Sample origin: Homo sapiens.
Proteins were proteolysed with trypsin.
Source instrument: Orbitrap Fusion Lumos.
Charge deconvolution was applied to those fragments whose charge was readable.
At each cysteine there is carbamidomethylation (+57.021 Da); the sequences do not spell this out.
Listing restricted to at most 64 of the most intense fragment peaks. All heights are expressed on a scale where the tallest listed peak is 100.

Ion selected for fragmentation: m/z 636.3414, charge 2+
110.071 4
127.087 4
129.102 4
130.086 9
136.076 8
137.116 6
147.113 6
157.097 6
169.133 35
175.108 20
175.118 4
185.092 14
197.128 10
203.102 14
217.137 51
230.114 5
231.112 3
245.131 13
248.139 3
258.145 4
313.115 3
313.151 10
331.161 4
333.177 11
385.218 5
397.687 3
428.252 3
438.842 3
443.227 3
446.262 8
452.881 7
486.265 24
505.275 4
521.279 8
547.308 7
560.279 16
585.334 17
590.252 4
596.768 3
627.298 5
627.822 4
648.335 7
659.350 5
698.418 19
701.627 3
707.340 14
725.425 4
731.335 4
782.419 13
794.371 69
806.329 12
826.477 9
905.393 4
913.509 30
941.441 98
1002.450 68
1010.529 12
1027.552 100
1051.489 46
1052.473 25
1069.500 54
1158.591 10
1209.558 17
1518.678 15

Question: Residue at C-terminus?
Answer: Lysine (K)

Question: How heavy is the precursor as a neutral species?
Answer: M = (m/z − 1.00728) × 2 = 1270.668 Da.

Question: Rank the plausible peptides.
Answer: LMNSQLVTTEK(+8.01)
P(correct): 99%

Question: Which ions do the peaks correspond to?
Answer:
mz,ion
137.116,y1-H2O
217.137,a2
245.131,b2
385.218,y3
428.252,internal SQLV
443.227,internal NSQL
486.265,y4
505.275,y9-H2O++
585.334,y5
627.822,prec-NH3++
698.418,y6
826.477,y7
913.509,y8
1010.529,y9-NH3
1027.552,y9
1158.591,y10

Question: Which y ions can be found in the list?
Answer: y3, y4, y5, y6, y7, y8, y9 and y10.

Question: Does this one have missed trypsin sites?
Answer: Zero missed sites.

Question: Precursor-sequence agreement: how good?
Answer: Theoretical m/z = 636.3414, thus error = 0.0 ppm.